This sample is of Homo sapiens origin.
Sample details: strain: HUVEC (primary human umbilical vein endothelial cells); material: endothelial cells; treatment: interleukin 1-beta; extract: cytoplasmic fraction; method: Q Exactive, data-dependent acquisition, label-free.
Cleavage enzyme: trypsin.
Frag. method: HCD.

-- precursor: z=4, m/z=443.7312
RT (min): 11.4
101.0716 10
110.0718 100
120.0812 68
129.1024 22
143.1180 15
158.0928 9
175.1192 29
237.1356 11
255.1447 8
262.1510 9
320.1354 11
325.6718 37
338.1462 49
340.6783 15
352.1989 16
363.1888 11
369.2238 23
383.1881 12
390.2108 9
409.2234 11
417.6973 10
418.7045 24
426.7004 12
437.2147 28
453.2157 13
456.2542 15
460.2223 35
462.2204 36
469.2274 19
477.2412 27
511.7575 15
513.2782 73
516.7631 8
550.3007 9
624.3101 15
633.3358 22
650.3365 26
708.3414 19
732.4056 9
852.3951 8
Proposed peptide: AEHVLTVVASDHGSPPR, 0.99
Modified residues: none | Formula: C76H122N24O25 | Theoretical neutral mass: 1770.9013 Da | Error: -3.2 ppm | Explained intensity: 65% | From protein: Protocadherin-16 (DCHS1, Q96JQ0) | Location: 1613-1629 | Protein's organism: Homo sapiens | Precursor neutral mass: 1770.896 Da
Assignments: immonium H (110.0718), y1-NH3 (158.0928), y1 (175.1192), internal HV (237.1356), y2-NH3 (255.1447), b3-H2O (320.1354), y6++ (325.6718), b3 (338.1462), y3-NH3 (352.1989), y3 (369.2238), y7++ (383.1881), y8-H2O++ (417.6973), y8++ (426.7004), b4 (437.2147), y9-H2O++ (453.2157), y4 (456.2542), y9++ (462.2204), y10++ (511.7575), y5 (513.2782), b5 (550.3007), b6-H2O (633.3358), y6 (650.3365), b7-H2O (732.4056), y8 (852.3951)